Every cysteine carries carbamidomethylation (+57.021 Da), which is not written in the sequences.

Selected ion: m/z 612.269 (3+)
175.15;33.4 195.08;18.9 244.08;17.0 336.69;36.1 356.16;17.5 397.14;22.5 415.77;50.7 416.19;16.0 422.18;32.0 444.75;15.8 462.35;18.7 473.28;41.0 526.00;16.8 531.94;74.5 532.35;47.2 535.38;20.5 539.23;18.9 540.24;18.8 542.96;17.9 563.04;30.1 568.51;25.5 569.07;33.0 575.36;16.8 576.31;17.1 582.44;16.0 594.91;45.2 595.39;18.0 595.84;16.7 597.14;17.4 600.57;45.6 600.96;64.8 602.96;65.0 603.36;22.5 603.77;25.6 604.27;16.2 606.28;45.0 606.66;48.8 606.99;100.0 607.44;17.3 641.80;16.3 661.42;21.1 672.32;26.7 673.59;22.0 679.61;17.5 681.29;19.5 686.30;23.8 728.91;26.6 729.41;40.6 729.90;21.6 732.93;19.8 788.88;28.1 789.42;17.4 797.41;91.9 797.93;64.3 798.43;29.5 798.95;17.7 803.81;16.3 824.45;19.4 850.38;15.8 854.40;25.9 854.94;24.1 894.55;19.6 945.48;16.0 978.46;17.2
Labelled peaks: 175.15 y1, 422.18 y3, 535.38 y4, 672.32 y5, 336.69 y5^2, 415.77 y7^2, 945.48 y8, 473.28 y8^2, 681.29 y12^2, 803.81 y14^2, 575.36 b5, 531.94 b10^2, 582.44 b11^2, 686.30 b6-H2O, 606.66 parent-H2O^3
Leading candidate: KTDETEADDGTHISCR
Confidence in the match: 99%
Elemental formula: C71H115N23O32S | Calculated monoisotopic mass: 1833.7799 Da | Matched intensity: 25% | Backbone bonds with an ion: 10 of 15 | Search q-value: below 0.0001 | Protein match: Zinc/iron-chelating domain-containing protein (Nmar_0357, A9A469) | Organism: Nitrosopumilus maritimus | Observed mass: 1833.785 Da | Residues whose order the peaks leave open: K1-T2, D3-E4, E6-D8, S14-C15

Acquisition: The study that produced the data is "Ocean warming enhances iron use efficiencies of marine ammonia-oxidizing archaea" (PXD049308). Sample: Nitrosopumilus maritimus SCM1. Mid-exponential cells; proteins extracted by modified bead-beating method, trypsin digested; LC-MS/MS on Dionex nanoLC coupled to Thermo Orbitrap Fusion. Sample details: strain: SCM1; material: whole cells; medium: trace metal clean medium with 1 mM ammonia. Enzyme: trypsin. Measured on Orbitrap Fusion. Fragment m/z values are accurate only to about 0.5.